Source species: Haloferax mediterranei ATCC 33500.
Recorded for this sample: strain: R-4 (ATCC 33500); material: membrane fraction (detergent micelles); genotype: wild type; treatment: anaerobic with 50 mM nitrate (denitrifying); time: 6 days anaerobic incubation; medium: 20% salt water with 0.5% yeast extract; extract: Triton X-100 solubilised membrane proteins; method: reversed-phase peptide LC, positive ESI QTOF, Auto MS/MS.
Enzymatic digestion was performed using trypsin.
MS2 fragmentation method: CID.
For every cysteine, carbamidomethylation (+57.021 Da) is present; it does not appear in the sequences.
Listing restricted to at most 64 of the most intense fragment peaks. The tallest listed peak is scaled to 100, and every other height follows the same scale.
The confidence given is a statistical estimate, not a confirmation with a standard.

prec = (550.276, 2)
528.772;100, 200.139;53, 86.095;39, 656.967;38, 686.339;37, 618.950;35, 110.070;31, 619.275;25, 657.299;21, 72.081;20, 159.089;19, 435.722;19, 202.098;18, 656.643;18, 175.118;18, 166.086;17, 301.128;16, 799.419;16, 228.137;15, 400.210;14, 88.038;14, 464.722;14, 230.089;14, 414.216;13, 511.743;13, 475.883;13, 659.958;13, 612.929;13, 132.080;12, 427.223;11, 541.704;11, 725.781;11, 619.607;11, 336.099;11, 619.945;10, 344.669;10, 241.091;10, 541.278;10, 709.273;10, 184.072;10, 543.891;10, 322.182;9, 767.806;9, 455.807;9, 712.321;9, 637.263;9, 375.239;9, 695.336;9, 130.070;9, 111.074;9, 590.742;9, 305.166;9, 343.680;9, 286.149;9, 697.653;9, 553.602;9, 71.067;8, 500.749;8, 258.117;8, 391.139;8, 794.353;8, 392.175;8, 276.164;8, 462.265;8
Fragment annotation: [(175.118, "y1 +R"), (686.339, "y5"), (799.419, "y6 +I"), (400.210, "y6^2"), (230.089, "b1 +(carb)-W"), (301.128, "b2 +A"), (414.216, "b3 +I"), (427.223, "y7-NH3^2"), (202.098, "a1"), (541.278, "prec-H2O^2"), (86.095, "Imm-L/I"), (110.070, "Imm-H")]
Candidate: (carb)-WAIHSTWR
Estimated probability: 0.90
PTMs: carbamylation on the N-terminus; Calculated mass: 1098.5359 Da; From protein: Respiratory nitrate reductase subunit alpha (narG, I3R9M9); Position in protein: 851-858; Residues whose order the peaks leave open: H4-W7